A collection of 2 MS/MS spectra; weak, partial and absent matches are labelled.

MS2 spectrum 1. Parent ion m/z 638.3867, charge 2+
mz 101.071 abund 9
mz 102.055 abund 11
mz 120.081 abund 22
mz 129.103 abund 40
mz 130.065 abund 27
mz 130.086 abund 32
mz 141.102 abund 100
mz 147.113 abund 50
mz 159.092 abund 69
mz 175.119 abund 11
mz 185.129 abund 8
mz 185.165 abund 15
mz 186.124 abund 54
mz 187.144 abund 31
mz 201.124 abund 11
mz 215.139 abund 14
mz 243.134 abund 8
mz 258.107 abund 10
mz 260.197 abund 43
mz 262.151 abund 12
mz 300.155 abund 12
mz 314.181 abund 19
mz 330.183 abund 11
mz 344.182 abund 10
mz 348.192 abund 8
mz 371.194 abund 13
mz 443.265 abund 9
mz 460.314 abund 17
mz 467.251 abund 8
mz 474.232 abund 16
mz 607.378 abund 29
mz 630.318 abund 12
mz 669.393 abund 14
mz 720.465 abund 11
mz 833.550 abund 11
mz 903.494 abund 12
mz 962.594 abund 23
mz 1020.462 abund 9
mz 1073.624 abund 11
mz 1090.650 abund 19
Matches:
1. [+57.0215]-KQELIFSILK: 0.70
2. K[+57.0215]QELIFSILK: 0.15
Neutral mass: 1274.759 Da
Peak identities, taking the likeliest candidate: b1 at 186.124, y1 at 147.113, y2 at 260.197, y1-H2O at 129.103, y1-NH3 at 130.086, y5 at 607.378, y8 at 962.594, F immonium at 120.081, y9 at 1090.650, b2 at 314.181, y4 at 460.314, internal EL-CO at 215.139, b5 at 669.393, internal QEL at 371.194, b7 at 903.494, internal IFS-H2O at 330.183, internal SI at 201.124, y6 at 720.465, E immonium at 102.055, y9-NH3 at 1073.624, y7 at 833.550, internal QE at 258.107, Q immonium at 101.071, internal EL at 243.134, internal IFS at 348.192

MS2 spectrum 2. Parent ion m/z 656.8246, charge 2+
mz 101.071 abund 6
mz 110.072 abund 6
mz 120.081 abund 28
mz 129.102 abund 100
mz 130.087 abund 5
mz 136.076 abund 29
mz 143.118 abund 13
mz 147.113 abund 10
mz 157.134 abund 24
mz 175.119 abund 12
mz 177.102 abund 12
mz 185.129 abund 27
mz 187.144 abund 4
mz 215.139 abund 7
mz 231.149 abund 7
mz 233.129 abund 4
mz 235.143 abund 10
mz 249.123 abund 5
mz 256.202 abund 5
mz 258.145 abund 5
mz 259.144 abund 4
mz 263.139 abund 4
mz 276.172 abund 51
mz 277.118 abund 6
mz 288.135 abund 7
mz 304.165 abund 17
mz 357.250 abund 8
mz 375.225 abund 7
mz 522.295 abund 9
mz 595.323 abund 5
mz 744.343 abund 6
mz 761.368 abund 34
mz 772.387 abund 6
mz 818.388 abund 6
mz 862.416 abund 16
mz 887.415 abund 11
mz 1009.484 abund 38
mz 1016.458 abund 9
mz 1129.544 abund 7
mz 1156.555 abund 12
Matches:
1. [+43.0058]-IFFTPNNNFR: 0.80
2. something unlisted: 0.20
Neutral mass: 1311.635 Da
Peak identities: a1 at 129.102, a2 at 276.172, y8 at 1009.484, y6 at 761.368, F immonium at 120.081, b2 at 304.165, y7 at 862.416, y9 at 1156.555, y1 at 175.119, y6-NH3 at 744.343, internal FT at 249.123

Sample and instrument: This one is from Methylomonas sp. Cell lysate proteins (100 µg) in TEAB reduced with DTT, alkylated with IAA, trypsin-digested, desalted on Oasis HLB; nanoLC on PepMap C18 50 cm, 130 min gradient; Q Exactive Plus positive mode, data-dependent top 12. Sample conditions: strain: DH-1; material: cells; medium: nitrate mineral salts medium with 20% methane. Cleaved with trypsin. Acquisition details: instrument Q Exactive Plus, fragmentation HCD.